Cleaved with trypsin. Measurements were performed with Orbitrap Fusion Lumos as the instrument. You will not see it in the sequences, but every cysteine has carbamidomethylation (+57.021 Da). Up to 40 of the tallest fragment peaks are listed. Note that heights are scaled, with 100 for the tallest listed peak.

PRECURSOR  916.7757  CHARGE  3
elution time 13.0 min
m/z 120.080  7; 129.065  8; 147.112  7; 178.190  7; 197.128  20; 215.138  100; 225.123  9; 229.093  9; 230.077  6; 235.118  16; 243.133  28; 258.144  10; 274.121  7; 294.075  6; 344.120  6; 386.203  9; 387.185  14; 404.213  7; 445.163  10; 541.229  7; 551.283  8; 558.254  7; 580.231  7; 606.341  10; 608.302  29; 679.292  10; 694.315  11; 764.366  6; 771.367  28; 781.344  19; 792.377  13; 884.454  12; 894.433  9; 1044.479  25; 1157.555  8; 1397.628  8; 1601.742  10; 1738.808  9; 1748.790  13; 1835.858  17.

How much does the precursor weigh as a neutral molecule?
The neutral mass is 2747.305 Da, from (m/z − 1.00728) × 3.

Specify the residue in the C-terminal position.
Lysine, written K.

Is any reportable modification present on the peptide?
Nope.

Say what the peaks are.
215.138 is a2, 608.302 is y5, 771.367 is y6, 243.133 is b2, 1044.479 is y8, 1835.858 is y15, 235.118 is internal PH, 387.185 is y3-NH3, 792.377 is y13-H2O 2+, 884.454 is y7, 445.163 is internal TDNN, 1601.742 is y13, 679.292 is internal PHGQCV, 258.144 is y2-H2O, 1738.808 is y14, 225.123 is b2-H2O, 386.203 is y3-H2O, 229.093 is internal NN, 1157.555 is y9, 551.283 is y4, 274.121 is internal IC, 580.231 is internal PHGQC, 404.213 is y3, 120.080 is imm F, 147.112 is y1, 230.077 is internal DN, 344.120 is internal DNN

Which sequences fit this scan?
1. EILTDNNIPHGQCVICLYGFQEK - very high, 99%